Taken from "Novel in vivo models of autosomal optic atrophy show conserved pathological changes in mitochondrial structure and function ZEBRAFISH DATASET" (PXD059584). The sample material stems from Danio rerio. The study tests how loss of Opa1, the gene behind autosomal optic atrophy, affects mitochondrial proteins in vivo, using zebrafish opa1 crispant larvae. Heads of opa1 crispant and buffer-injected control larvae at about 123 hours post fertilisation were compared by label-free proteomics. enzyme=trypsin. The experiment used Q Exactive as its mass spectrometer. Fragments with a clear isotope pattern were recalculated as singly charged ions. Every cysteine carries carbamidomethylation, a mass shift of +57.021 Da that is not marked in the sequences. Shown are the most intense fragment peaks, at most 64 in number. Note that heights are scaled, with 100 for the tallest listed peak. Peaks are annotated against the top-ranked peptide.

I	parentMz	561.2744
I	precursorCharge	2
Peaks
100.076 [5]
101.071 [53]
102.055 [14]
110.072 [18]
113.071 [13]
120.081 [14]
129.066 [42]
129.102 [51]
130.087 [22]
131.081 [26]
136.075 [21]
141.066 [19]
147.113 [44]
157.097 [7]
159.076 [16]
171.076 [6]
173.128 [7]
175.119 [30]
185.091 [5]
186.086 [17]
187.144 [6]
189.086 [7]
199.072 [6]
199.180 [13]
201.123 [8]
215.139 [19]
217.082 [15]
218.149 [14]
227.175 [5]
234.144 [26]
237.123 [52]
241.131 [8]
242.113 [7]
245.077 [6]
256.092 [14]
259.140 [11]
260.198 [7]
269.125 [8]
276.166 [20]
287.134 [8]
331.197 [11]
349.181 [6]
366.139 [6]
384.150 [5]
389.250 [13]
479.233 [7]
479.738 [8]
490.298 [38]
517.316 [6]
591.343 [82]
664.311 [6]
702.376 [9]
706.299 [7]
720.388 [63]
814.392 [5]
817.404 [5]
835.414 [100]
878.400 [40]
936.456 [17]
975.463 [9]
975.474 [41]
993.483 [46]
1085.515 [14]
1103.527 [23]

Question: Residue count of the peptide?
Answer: It has 11 residues.

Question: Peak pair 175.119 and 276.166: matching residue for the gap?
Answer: A difference of 101.047 is observed; it matches threonine (T), residue mass 101.048.

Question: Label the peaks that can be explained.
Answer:
y1 175.119
y2 276.166
y3 389.250
y4 490.298
y5 591.343
y6 720.388
y7 835.414
y8 936.456
y9 993.483
b2 129.066
b3 186.086
b4 287.134
y2-NH3 259.140
y6-H2O 702.376
y7-H2O 817.404
y9-H2O 975.474
b4-H2O 269.125
b5-H2O 384.150
a2 101.071
int GT-CO 131.081
int GT-H2O 141.066
int GT 159.076
int TL-CO 187.144
int TD-CO 189.086
int TD-H2O 199.072
int TL 215.139
int TD 217.082
int DE 245.077
imm. E 102.055

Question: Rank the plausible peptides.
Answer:
* GAGTDETTLTR (almost certain, 99%)